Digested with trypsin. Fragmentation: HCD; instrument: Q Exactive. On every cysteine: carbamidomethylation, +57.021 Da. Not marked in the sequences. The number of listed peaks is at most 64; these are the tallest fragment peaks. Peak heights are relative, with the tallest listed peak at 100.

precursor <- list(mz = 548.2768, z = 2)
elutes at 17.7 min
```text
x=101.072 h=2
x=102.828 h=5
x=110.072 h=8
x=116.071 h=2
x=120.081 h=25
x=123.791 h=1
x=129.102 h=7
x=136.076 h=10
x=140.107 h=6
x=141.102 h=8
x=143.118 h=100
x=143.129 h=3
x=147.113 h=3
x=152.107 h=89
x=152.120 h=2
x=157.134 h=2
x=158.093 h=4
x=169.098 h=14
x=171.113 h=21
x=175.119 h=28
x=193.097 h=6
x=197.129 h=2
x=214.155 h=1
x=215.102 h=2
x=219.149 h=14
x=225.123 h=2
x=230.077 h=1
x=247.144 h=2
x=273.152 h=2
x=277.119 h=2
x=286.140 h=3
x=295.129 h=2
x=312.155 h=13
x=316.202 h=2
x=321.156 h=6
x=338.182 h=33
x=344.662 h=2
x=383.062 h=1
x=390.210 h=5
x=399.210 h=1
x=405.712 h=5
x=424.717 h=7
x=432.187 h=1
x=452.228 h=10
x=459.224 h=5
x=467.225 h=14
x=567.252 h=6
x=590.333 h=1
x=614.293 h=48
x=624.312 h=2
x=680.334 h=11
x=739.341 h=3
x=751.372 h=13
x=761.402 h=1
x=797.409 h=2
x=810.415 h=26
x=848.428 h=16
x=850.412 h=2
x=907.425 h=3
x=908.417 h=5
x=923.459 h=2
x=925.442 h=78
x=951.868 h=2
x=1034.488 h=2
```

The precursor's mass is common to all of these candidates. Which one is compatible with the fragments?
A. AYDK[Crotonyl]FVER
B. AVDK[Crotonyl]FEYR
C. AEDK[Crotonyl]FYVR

B; AVDK[Crotonyl]FEYR.

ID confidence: very strong
Peaks accounted for:
120.08 immonium F
136.08 immonium Y
143.12 a2
158.09 y1-NH3
171.11 b2
175.12 y1
215.10 int. VD
277.12 int. FE
286.14 b3
312.16 int. DK[Crotonyl]
321.16 y2-NH3
338.18 y2
405.71 y5^2+
459.22 int. DK[Crotonyl]F
467.23 y3
614.29 y4
810.42 y5
907.43 y6-H2O
908.42 y6-NH3
925.44 y6